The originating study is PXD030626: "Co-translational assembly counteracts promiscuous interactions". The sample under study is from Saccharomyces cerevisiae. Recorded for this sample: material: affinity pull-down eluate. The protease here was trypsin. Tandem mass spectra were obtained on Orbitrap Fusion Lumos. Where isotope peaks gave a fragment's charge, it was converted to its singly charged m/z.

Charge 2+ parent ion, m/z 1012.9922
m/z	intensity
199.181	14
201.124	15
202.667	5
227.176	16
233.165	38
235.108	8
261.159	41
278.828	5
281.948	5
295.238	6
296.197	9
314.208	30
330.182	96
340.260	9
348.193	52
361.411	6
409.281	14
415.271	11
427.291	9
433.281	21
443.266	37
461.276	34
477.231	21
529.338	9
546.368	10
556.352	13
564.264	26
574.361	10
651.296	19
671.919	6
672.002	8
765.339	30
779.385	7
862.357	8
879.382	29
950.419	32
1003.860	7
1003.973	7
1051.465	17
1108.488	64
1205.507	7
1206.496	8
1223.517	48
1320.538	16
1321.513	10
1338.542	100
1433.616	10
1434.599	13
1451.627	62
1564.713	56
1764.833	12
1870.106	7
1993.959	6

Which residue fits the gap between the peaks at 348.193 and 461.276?
Observed difference: 113.083. Matching residue: leucine or isoleucine (L/I). Residue mass: 113.084.

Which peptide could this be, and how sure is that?
IFSILLDDGTANNSSSENK
Confidence: 0.99

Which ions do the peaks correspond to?
477.231  y4
564.264  y5 +S
651.296  y6 +S
765.339  y7 +N
879.382  y8 +N
950.419  y9 +A
1051.465  y10 +T
1108.488  y11 +G
1223.517  y12 +D
1338.542  y13 +D
1451.627  y14 +L
1564.713  y15 +L
261.159  b2 +IF
348.193  b3 +S
461.276  b4 +I
574.361  b5 +L
1764.833  b17
862.357  y8-NH3
1205.507  y12-H2O
1206.496  y12-NH3
1320.538  y13-H2O
1321.513  y13-NH3
1433.616  y14-H2O
1434.599  y14-NH3
330.182  b3-H2O
443.266  b4-H2O
556.352  b5-H2O
233.165  a2
433.281  a4
546.368  a5
199.181  IL-CO internal
201.124  SI internal
227.176  IL internal
235.108  FS internal
296.197  SIL-H2O internal
314.208  SIL internal
340.260  ILL internal
427.291  SILL internal

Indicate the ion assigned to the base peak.
For m/z 1338.542, the assignment is y13: the last 13 residues (DDGTANNSSSENK), charge 1+.

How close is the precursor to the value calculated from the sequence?
The expected m/z is 1012.9922, making the error 0.0 ppm.

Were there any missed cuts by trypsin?
No missed sites.